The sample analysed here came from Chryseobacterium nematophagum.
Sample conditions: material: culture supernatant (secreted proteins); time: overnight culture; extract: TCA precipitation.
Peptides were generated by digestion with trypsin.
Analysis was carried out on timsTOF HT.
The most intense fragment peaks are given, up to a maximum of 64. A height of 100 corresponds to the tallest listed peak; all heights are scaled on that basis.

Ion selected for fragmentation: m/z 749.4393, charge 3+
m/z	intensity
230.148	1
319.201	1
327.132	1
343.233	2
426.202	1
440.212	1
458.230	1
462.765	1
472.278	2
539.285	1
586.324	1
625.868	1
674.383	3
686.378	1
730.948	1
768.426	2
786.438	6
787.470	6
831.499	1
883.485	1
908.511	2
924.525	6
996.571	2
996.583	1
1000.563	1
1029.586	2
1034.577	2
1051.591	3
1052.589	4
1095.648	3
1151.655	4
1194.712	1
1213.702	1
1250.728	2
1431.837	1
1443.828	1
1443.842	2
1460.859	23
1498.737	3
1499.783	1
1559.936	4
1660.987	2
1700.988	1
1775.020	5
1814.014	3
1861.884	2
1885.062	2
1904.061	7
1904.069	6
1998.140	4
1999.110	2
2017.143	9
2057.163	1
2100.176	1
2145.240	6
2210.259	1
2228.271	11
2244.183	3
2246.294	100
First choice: TKIENTVPLVVQHLQNIATK, probability 99%
Modifications: none
Monoisotopic mass: 2245.2794 Da
Precursor mass error: +7.4 ppm
Intensity explained: 78%
Source protein: Uncharacterized protein (D1632_12245, A0A3M7L6N4)
Order taken from the database: N16-I17
What each peak is: 230.15 b2 | 319.20 y3 | 343.23 b3 | 462.77 y8²⁺ | 472.28 b4 | 586.32 b5 | 625.87 y11²⁺ | 674.38 y6 | 768.43 b7-H2O | 786.44 b7 | 787.47 y7 | 883.49 b8 | 924.53 y8 | 996.57 b9 | 1000.56 y18-NH3²⁺ | 1034.58 y9-H2O | 1052.59 y9 | 1095.65 b10 | 1151.66 y10 | 1194.71 b11 | 1250.73 y11 | 1443.83 y13-NH3 | 1460.86 y13 | 1559.94 y14 | 1660.99 y15 | 1700.99 b15 | 1775.02 y16 | 1904.06 y17 | 1999.11 b18 | 2017.14 y18 | 2100.18 b19 | 2145.24 y19 | 2246.29 parent